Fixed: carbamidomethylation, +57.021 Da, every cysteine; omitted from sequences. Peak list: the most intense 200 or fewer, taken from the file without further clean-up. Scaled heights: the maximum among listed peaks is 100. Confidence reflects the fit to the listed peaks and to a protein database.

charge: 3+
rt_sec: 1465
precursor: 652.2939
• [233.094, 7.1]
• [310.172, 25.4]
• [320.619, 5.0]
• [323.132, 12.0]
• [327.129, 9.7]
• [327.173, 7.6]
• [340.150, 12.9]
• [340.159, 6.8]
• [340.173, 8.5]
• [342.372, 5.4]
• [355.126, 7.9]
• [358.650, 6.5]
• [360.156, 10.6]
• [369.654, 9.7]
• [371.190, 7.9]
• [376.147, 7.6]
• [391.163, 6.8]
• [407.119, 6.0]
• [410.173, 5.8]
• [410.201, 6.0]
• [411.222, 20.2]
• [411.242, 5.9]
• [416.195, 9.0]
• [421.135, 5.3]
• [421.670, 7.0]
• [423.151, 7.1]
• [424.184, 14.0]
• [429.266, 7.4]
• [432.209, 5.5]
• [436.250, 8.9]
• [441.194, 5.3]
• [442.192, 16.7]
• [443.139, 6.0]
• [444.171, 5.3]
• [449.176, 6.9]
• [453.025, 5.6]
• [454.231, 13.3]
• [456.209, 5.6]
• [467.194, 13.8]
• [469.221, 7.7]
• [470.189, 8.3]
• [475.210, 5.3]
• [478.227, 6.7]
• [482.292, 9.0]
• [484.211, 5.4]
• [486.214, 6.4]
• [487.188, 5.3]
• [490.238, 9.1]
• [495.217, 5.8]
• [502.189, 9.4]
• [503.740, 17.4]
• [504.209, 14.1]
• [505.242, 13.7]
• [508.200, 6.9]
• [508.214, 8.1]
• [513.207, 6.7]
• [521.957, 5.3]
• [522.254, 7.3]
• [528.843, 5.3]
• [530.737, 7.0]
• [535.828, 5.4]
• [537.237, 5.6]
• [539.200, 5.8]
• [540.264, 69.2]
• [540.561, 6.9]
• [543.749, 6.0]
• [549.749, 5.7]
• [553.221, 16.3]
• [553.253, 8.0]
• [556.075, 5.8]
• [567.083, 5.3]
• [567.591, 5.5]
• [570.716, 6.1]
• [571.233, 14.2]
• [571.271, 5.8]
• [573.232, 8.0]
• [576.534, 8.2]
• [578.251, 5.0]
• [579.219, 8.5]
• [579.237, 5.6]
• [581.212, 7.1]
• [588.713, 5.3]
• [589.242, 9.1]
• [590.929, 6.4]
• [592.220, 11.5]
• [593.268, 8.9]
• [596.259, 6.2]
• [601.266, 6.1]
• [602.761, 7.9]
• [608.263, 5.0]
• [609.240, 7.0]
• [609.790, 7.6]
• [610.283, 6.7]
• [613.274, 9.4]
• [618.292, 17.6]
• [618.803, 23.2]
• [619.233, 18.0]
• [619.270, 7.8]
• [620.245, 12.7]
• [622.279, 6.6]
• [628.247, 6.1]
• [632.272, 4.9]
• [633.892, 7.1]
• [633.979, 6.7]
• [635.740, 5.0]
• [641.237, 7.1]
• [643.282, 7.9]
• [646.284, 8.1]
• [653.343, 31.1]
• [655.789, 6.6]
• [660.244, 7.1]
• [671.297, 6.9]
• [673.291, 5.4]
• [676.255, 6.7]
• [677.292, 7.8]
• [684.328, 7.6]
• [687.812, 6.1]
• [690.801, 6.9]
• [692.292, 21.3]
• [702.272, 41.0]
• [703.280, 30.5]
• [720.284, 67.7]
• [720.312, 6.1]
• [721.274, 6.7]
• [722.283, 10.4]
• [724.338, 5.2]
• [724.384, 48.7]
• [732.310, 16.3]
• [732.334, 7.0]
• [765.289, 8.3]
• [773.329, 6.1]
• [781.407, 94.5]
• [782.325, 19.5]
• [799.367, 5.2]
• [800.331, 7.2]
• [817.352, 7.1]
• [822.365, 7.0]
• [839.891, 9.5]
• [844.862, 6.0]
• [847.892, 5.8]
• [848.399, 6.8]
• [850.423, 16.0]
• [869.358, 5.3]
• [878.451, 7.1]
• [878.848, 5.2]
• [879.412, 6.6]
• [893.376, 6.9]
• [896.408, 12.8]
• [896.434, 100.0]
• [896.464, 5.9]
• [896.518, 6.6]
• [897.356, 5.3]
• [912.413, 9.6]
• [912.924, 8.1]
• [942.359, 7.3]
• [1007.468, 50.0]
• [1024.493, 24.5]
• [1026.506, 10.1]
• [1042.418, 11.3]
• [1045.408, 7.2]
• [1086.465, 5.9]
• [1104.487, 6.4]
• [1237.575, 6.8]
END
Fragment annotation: 310.172 y2 +YK | 411.222 y3 +T | 540.264 y4 +E | 327.173 y5^2 +I | 724.384 y6 +A | 781.407 y7 +G | 896.434 y8 +D | 1024.493 y9 +Q | 618.292 y11^2 +PN | 847.892 y15^2 | 912.413 y16^2 +E | 504.209 b4 | 619.233 b5 +D | 720.284 b6 +T | 522.254 y4-18 | 879.412 y8-17 | 1007.468 y9-17 | 503.740 y9-18^2 | 609.790 y11-17^2 | 487.188 b4-17 | 702.272 b6-18 | 1042.418 b9-17 | 579.219 b10-17^2 | 233.094 a2 | 692.292 a6 | 646.284 precursor-18^3 | 340.159 internal PNQ | 371.190 internal GAIE | 703.280 b6-18+i | 848.399 y15^2+i
Candidate: MEKDDTPNQDGAIETYK
Confidence in the match: 99%
Molecular formula: C81H127N21O33S
Calculated monoisotopic mass: 1953.8626 Da
Intensity explained: 42%
Bond coverage: 13 of 16
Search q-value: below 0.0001
Protein match: Complement C3-like (LOC113097363, A0A6P6PBH0)
Position in protein: 1349-1365
Stretches of unproven order: K3-D4, P7-N8, Y16-K17

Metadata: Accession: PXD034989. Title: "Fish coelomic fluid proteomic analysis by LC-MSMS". The peptides come from proteins digested with trypsin. The mass spectrometer was timsTOF Pro.